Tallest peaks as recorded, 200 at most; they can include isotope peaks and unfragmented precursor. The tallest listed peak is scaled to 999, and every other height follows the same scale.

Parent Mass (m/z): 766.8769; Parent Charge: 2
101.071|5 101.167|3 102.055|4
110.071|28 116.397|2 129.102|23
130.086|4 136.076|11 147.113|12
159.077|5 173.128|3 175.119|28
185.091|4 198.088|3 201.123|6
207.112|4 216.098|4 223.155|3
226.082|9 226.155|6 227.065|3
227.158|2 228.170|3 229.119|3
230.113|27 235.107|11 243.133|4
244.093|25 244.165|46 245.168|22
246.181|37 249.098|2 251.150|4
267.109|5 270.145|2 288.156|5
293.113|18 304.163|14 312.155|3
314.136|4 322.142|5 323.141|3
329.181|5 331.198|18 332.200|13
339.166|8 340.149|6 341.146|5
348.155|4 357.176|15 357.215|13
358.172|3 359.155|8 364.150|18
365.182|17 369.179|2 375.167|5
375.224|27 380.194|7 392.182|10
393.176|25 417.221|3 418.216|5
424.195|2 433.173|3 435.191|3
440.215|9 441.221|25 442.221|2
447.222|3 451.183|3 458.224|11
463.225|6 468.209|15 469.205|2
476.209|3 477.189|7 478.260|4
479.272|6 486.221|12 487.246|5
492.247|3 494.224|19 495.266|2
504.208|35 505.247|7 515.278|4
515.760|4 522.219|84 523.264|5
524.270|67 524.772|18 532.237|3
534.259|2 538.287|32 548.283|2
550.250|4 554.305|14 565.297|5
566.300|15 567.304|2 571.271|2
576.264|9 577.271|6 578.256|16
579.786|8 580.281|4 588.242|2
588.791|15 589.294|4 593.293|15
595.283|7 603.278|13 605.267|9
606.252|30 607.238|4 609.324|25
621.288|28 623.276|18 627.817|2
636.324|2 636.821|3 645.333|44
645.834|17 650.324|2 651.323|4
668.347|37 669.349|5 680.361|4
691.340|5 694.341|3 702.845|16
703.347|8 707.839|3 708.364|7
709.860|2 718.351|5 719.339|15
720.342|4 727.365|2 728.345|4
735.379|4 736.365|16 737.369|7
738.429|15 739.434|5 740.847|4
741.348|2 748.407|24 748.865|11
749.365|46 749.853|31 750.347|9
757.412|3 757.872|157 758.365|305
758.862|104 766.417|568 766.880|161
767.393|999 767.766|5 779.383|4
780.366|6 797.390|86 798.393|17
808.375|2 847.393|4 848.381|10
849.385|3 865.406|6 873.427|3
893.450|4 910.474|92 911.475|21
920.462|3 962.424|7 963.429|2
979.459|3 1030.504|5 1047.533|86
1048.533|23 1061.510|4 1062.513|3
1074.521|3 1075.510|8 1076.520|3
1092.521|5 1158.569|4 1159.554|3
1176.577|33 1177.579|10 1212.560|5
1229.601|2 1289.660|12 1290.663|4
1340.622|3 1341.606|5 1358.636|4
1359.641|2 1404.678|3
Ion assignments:
a1	101.071
immonium E	102.055
immonium H	110.071
y1	175.119
DL-CO internal	201.123
a2	216.098
HL-CO internal	223.155
b2-H2O	226.082
b2-NH3	227.065
DL internal	229.119
LE internal	243.133
b2	244.093
EH-H2O internal	249.098
HL internal	251.150
EH internal	267.109
y2	304.163
a3	329.181
b3-H2O	339.166
b3-NH3	340.149
b3	357.176
LEH internal	380.194
y3-NH3	424.195
y3	441.221
y3 iso1	442.221
a4	458.224
b4-H2O	468.209
b4	486.221
y8-NH3^2	515.760
y8^2	524.270
y8^2 iso1	524.772
y4	554.305
y9-H2O^2	579.786
y9^2	588.791
y9^2 iso1	589.294
a5	595.283
b5-H2O	605.267
b5-NH3	606.252
b5	623.276
y10-H2O^2	636.324
y10-NH3^2	636.821
y10^2	645.333
y10^2 iso1	645.834
y5-NH3	651.323
y5	668.347
y5 iso1	669.349
y11^2	702.845
y11^2 iso1	703.347
a6	708.364
b6-H2O	718.351
b6-NH3	719.339
b6-NH3 iso1	720.342
b6	736.365
b6 iso1	737.369
prec-H2O^2	757.872
prec-NH3^2	758.365
prec-NH3^2 iso1	758.862
prec^2	766.880
y6-H2O	779.383
y6-NH3	780.366
y6	797.390
y6 iso1	798.393
b7-H2O	847.393
b7-NH3	848.381
b7-NH3 iso1	849.385
b7	865.406
y7-NH3	893.450
y7	910.474
y7 iso1	911.475
b8-NH3	962.424
b8-NH3 iso1	963.429
y8-NH3	1030.504
y8	1047.533
y8 iso1	1048.533
b9-H2O	1074.521
b9-NH3	1075.510
b9-NH3 iso1	1076.520
y9-H2O	1158.569
y9-NH3	1159.554
y9	1176.577
y9 iso1	1177.579
b10-NH3	1212.560
b10	1229.601
y10	1289.660
y10 iso1	1290.663
b11-H2O	1340.622
b11-NH3	1341.606
b11	1358.636
b11 iso1	1359.641
y11	1404.678
Proposed sequence: QDLEHLENLHER
How sure: 0.99
PTMs: none
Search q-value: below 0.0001
Protein: Non-specific serine/threonine protein kinase (Amuc_1769, B2UMN1)
Stretches of unproven order: none

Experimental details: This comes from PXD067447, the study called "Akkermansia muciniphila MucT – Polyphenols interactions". Sampled organism(s): Akkermansia muciniphila ATCC BAA-835. Experimental condition: strain: MucT (ATCC BAA-835); material: cells; medium: basal medium; treatment: vehicle control; time: 21 h. The protease used was trypsin. The fragmentation method was HCD, and the measurements were made on Orbitrap Exploris 480.